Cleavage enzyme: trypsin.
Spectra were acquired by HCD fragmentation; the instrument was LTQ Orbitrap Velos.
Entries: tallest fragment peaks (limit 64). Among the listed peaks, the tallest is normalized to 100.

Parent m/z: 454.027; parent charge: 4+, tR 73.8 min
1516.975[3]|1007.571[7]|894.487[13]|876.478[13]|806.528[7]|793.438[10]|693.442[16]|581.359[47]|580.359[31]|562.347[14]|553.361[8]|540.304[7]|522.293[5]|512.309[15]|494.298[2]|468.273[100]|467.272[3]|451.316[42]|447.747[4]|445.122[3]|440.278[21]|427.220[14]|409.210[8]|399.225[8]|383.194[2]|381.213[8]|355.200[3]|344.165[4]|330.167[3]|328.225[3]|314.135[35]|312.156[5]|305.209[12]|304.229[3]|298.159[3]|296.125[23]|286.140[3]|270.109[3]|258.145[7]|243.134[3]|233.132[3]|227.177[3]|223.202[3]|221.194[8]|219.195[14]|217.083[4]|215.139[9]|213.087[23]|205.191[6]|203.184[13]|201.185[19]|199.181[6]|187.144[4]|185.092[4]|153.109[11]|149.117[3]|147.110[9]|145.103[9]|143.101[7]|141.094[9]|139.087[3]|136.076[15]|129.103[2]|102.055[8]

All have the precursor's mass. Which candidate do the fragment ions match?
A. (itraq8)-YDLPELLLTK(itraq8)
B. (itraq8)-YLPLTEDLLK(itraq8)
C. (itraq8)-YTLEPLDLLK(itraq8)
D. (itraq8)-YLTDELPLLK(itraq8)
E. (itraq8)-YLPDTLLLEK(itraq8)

The answer is E, (itraq8)-YLPDTLLLEK(itraq8). The matched b and y ions number 3 for A, 3 for B, 2 for C, 3 for D and 9 for E.

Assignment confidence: firm, 99%
Fragment annotation: imm E at 102.06 | imm Y at 136.08 | int(PD-CO) at 185.09 | int(TL-CO) at 187.14 | int(LL-CO) at 199.18 | int(PD) at 213.09 | int(TL) at 215.14 | int(DT) at 217.08 | int(LL) at 227.18 | int(LE) at 243.13 | int(PDT-H2O) at 296.13 | tag ion at 305.21 | int(DTL-H2O) at 312.16 | int(PDT) at 314.14 | int(TLL) at 328.23 | int(DTL) at 330.17 | int(LPDT) at 427.22 | a1 at 440.28 | y1 at 451.32 | b1 at 468.27 | int(PDTLL) at 540.30 | a2 at 553.36 | y2-H2O at 562.35 | y2 at 580.36 | b2 at 581.36 | y3 at 693.44 | b4 at 793.44 | y4 at 806.53 | b5-H2O at 876.48 | b5 at 894.49 | b6 at 1007.57